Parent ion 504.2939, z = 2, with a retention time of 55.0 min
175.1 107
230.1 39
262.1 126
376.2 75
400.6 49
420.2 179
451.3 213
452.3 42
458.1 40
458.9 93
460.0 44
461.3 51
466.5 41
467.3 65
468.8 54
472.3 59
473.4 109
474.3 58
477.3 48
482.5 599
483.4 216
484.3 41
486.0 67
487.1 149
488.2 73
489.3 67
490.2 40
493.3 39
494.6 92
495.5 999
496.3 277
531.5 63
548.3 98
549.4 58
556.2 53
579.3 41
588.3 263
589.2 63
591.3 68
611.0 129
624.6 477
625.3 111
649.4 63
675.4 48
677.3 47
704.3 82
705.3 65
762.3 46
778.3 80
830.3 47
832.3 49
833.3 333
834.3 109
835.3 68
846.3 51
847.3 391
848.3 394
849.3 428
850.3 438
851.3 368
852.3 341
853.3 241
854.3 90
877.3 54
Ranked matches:
#1 [+304.2071]-DVLSGGR - 65%
Measured neutral mass: 1006.573 Da
Peak labels:
y1	175.1
y4	376.2
b1	420.2
y5-17	472.3
precursor-18^2	495.5
y6	588.3
y6 13C	589.2
b6	833.3
b6 13C	834.3

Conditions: In terms of species, the sample is from Homo sapiens. Proteolysis: trypsin. Fragmentation was carried out by CID, with Orbitrap Fusion Lumos as the instrument. Fragment m/z values are accurate only to about 0.5.